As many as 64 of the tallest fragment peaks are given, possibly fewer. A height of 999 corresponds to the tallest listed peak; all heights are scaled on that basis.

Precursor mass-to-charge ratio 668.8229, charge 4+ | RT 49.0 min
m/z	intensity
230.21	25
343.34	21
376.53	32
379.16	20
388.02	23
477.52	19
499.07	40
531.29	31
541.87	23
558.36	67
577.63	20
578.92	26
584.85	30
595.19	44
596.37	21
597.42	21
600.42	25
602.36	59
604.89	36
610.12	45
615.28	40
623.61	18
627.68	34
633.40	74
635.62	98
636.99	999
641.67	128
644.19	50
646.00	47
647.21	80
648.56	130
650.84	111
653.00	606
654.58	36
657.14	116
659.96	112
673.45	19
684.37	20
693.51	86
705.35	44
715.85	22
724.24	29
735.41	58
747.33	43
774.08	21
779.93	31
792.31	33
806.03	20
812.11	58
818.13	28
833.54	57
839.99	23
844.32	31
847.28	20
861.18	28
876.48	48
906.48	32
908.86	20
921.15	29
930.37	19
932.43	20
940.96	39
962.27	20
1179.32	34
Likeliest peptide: (+229.16)-DVNFSEEEFQK(+229.16)HEGM(+15.99)SER [0.99]
Formula: C108[13C]8H176N28[15N]2O40S | Theoretical neutral mass: 2671.2590 Da | Precursor error: +1.3 ppm | Matched intensity: 14% | Cleavages seen: 9 of 17 | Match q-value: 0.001 | Source protein: RILP-like protein 1 (RILPL1, Q5EBL4) | Organism: Homo sapiens | Measured neutral mass: 2671.262 Da | Order not fixed by the main ion series: D1-N3, F9-K11, G14-R18
Interpreted peaks:
558.36: b3
595.19: y5
596.37: y5 M+1
693.51: b13+++
705.35: b4
724.24: y6
747.33: y10++
792.31: b5
812.11: y11++
844.32: y7-NH3
861.18: y7
876.48: y12++
906.48: b11++
940.96: y13++

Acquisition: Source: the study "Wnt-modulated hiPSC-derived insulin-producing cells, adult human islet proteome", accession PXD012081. The sample originates from Homo sapiens. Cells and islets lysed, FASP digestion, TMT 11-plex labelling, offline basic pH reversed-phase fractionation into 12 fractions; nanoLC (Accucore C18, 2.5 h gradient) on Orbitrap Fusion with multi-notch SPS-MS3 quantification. Recorded for this sample: run type: fraction series; material: hiPSC-derived pancreatic endocrine cells and adult pancreatic islets (mixed in TMT pool); extract: basic pH reversed-phase peptide fraction. Protease: trypsin. The peptide ions were fragmented by CID; the mass spectrometer was Orbitrap Fusion. Fragment m/z values are accurate only to about 0.5.